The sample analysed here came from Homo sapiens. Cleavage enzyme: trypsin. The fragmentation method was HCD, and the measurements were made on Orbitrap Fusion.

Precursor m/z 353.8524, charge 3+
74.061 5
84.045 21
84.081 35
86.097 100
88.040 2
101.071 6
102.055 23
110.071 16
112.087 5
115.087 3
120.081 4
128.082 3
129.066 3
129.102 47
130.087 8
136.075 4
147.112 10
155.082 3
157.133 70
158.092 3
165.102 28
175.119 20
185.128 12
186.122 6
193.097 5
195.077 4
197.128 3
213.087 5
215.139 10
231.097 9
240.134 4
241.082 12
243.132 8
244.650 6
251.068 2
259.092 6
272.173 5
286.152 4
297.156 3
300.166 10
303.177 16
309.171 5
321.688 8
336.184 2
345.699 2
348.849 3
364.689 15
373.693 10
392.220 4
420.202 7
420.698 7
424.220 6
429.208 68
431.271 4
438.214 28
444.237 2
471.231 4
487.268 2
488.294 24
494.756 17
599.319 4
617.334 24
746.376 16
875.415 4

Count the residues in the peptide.
Number of residues: 9.

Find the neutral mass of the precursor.
Result 1058.535 Da; calc: (m/z − 1.00728) × 3.

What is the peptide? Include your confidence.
{"ALEEEGKQR": "confident, 99%"}

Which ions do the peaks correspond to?
| m/z | ion |
|---|---|
| 175.119 | y1 |
| 303.177 | y2 |
| 431.271 | y3 |
| 488.294 | y4 |
| 244.650 | y4^2 |
| 617.334 | y5 |
| 309.171 | y5^2 |
| 746.376 | y6 |
| 373.693 | y6^2 |
| 875.415 | y7 |
| 438.214 | y7^2 |
| 494.756 | y8^2 |
| 185.128 | b2 |
| 158.092 | y1-17 |
| 286.152 | y2-17 |
| 599.319 | y5-18 |
| 300.166 | y5-18^2 |
| 364.689 | y6-18^2 |
| 429.208 | y7-18^2 |
| 157.133 | a2 |
| 186.122 | int. GK |
| 215.139 | int. LE-28 |
| 231.097 | int. EE-28 |
| 241.082 | int. EE-18 |
| 243.132 | int. LE |
| 259.092 | int. EE |
| 84.045 | E-18 immonium |
| 84.081 | K-17 immonium |
| 86.097 | L/I immonium |
| 101.071 | Q immonium |
| 102.055 | E immonium |
| 112.087 | R-17 immonium |

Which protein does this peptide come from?
Cingulin (CGN, Q9P2M7), residues 822 to 830.

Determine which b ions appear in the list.
b2.

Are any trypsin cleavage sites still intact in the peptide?
The missed-cleavage count is 1, with no cut after K7.